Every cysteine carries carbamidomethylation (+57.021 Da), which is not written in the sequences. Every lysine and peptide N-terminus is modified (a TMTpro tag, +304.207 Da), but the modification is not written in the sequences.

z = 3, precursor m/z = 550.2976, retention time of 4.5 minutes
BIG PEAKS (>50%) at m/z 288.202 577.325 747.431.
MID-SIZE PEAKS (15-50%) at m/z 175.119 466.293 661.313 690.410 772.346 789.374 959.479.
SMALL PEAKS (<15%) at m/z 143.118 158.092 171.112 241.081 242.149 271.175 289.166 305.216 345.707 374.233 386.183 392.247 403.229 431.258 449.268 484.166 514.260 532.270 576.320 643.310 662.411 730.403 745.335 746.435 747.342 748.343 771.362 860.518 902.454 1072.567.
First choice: SGQLGIQEEDLR (confident, 99%)
Modified residues: only the fixed ones
Chemical formula: C63[13C]7H118N18[15N]2O25
Matched intensity: 89%
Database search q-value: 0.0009
Organism: Homo sapiens
Measured neutral mass: 1647.871 Da
Annotated peaks: int. LG-CO 143.118, y_1-NH3 158.092, int. LG 171.112, y_1 175.119, int. QL 242.149, y_2-NH3 271.175, y_2 288.202, intact tag 305.216, y_6-H2O 2+ 386.183, b_1 392.247, y_3 403.229, b_2-H2O 431.258, b_2 449.268, y_4-H2O 514.260, y_4 532.270, b_3 577.325, y_5-H2O 643.310, y_5 661.313, a_4 662.411, b_4 690.410, b_5-NH3 730.403, b_5 747.431, y_6-H2O 771.362, y_6-NH3 772.346, y_6 789.374, b_6 860.518, y_7 902.454, y_8 959.479, y_9 1072.567

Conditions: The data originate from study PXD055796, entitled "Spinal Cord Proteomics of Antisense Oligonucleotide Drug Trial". Species: Homo sapiens. Experimental condition: run type: fraction series; material: spinal cord tissue; extract: high-pH reversed-phase peptide fraction; fraction: 43. Digestion of the proteins employed trypsin. Which instrument and fragmentation? Orbitrap Astral and HCD.